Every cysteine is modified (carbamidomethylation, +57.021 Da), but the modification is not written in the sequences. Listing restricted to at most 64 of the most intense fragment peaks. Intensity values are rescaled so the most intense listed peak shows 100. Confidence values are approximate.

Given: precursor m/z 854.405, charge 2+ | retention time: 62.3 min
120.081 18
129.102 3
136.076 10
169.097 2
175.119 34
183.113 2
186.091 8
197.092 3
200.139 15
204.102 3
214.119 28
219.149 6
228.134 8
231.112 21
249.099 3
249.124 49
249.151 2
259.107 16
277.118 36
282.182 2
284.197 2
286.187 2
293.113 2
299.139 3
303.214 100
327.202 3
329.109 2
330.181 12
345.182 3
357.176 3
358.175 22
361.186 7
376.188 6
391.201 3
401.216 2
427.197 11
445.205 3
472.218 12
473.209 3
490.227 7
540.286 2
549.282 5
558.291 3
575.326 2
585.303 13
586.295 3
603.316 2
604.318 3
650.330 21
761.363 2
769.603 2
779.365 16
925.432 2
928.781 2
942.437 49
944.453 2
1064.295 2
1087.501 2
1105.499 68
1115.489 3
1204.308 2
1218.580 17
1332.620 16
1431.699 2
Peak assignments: 175.119 (y1), 303.214 (y2), 549.282 (y4), 650.330 (y5), 779.365 (y6), 942.437 (y7), 1105.499 (y8), 1218.580 (y9), 1332.620 (y10), 1431.699 (y11), 277.118 (b2), 376.188 (b3), 490.227 (b4), 603.316 (b5), 286.187 (y2-NH3), 401.216 (y3-NH3), 761.363 (y6-H2O), 259.107 (b2-H2O), 358.175 (b3-H2O), 472.218 (b4-H2O), 473.209 (b4-NH3), 585.303 (b5-H2O), 249.124 (a2), 200.139 (internal NI-CO), 214.119 (internal VN), 228.134 (internal NI), 293.113 (internal YE), 327.202 (internal VNI), 361.186 (internal FVN), 391.201 (internal NIY), 120.081 (immonium F), 136.076 (immonium Y)
Best match: EFVNIYYETMDKR
Match probability: 0.99
Modifications: none
Chemical formula: C77H114N18O24S
Explained intensity: 83%
Cleavages seen: 10 of 12
From protein: NTF2-related export protein 2 (NXT2, Q9NPJ8)
Residues: 20-32
Organism: Homo sapiens
Measured neutral mass: 1706.795 Da
Order taken from the database: E1-F2, M10-D11

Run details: The analysed material came from Homo sapiens. The experiment used HCD for fragmentation.